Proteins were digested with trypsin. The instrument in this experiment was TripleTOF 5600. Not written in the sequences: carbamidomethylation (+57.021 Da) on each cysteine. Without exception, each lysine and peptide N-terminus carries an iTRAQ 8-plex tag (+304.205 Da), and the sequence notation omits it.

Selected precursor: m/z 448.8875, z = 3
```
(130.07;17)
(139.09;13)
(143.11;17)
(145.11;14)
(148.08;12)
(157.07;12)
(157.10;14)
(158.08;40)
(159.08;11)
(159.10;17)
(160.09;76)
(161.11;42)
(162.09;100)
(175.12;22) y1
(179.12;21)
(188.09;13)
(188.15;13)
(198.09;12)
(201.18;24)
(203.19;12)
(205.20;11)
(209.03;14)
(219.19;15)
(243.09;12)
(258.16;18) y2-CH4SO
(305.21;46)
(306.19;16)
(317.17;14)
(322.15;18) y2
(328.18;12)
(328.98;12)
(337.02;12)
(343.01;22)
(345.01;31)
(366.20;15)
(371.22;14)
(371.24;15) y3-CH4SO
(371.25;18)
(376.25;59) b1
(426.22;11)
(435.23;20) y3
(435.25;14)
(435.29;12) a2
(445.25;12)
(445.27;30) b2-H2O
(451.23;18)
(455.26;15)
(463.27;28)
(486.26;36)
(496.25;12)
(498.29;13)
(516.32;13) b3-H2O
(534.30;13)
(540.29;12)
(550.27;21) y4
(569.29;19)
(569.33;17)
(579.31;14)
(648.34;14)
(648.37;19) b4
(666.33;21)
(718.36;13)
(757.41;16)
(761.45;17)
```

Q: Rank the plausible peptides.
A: ASANM[+15.9949]DLM[+15.9949]R - 99%

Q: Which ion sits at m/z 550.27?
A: For m/z 550.27, the assignment is y4: the last 4 residues (DLMR), charge 1+.

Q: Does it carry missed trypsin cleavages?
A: Missed sites: 0.